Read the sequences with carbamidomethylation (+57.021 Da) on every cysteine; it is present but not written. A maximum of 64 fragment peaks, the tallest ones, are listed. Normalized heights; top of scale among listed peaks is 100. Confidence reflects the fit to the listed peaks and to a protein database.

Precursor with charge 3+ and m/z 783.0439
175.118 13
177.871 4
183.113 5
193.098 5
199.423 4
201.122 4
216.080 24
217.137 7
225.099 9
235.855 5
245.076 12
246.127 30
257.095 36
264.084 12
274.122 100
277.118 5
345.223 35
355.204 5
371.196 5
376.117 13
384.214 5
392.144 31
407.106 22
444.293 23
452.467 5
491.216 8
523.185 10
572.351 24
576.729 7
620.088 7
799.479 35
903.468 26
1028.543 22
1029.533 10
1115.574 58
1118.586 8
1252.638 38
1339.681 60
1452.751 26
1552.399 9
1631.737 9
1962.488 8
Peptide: LCMDEFVLSHSNDNIQVGLR [99%]
Cleavages seen: 11 of 19 | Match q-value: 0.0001 | Observed mass: 2346.110 Da | Order not fixed by the main ion series: L1-C2, M3-V7, N12-D13, N14-I15, G18-L19
Interpreted peaks:
175.118 13 y1
177.871 4 none
183.113 5 internal LS-H2O
193.098 5 none
199.423 4 none
201.122 4 internal LS
216.080 24 none
217.137 7 none
225.099 9 internal SH
235.855 5 none
245.076 12 internal DE
246.127 30 a2
257.095 36 none
264.084 12 none
274.122 100 b2
277.118 5 internal EF
345.223 35 y3
355.204 5 none
371.196 5 none
376.117 13 internal MDE
384.214 5 none
392.144 31 internal DEF
407.106 22 internal CMD
444.293 23 y4
452.467 5 none
491.216 8 internal DEFV
523.185 10 internal MDEF
572.351 24 y5
576.729 7 none
620.088 7 none
799.479 35 y7
903.468 26 none
1028.543 22 y9
1029.533 10 none
1115.574 58 y10
1118.586 8 none
1252.638 38 y11
1339.681 60 y12
1452.751 26 y13
1552.399 9 none
1631.737 9 none
1962.488 8 none

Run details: The sample: organism: Helicobacter pylori. Peptides were produced with trypsin as the protease.